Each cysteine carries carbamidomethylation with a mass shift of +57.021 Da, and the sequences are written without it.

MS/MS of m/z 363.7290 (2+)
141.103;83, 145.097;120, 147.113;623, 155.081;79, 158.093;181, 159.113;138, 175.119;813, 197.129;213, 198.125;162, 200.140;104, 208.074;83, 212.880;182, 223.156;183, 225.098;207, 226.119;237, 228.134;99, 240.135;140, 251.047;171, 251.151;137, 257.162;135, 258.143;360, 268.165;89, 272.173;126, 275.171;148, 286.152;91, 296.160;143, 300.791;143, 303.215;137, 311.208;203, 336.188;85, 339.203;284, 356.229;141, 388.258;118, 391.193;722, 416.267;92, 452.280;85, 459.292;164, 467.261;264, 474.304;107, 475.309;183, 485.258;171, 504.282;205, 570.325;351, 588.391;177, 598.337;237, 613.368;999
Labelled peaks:
147.11  y1
275.17  y2
388.26  y3
459.29  y4
613.37  y6
268.17  b3
339.20  b4
257.16  y2-H2O
258.14  y2-NH3
311.21  a4
226.12  int. AT(-h2o)A
Proposed sequence: LAT(-h2o)ALQK
Chance of being right: 0.85
Alternatives: none in contention
Formula: C33H59N9O9
Monoisotopic mass: 725.4436 Da
Precursor error: -0.2 ppm
Share of listed intensity explained: 34%
Cleavages seen: 5 of 6
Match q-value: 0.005

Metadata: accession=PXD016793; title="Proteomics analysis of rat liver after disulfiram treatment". The origin of the sample is Rattus norvegicus. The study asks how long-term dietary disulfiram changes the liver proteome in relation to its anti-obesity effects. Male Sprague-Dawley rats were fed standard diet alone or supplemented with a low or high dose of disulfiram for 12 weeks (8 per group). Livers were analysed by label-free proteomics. The sample: strain: Sprague-Dawley; material: liver; treatment: none (standard diet alone); dose: 0 mg/kg body weight; medium: standard diet; time: 12 weeks. Proteolysis: trypsin. Measured on Q Exactive (HCD).